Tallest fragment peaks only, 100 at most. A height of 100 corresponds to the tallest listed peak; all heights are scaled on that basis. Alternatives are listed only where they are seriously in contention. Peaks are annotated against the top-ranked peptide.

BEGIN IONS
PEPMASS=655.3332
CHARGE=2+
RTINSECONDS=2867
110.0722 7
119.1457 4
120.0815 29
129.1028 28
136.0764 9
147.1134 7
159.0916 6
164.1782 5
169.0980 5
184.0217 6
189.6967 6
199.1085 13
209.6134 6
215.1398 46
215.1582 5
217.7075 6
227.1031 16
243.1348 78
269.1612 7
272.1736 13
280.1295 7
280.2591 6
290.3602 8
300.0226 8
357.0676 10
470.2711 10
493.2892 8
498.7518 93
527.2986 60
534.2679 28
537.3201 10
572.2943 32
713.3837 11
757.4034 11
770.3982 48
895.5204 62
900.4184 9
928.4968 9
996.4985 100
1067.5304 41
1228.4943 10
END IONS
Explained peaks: y2 +PR (272.1736); y4 +PT (470.2711); y5 +G (527.2986); y6 +W (713.3837); y7 +G (770.3982); y9 +PE (996.4985); y9++ (498.7518); y10 +A (1067.5304); y10++ (534.2679); b2 +LE (243.1348); a2 (215.1398); internal-AP (169.0980); internal-PT (199.1085); internal-PE (227.1031); immonium W (159.0916)
Leading candidate: LEAPEGWGPTPR - 0.99
Calculated monoisotopic mass: 1308.6463 Da
Precursor mass error: +4.3 ppm
Intensity explained: 64%
Organism: Homo sapiens

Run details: This one is from Homo sapiens. Fragmentation method: HCD.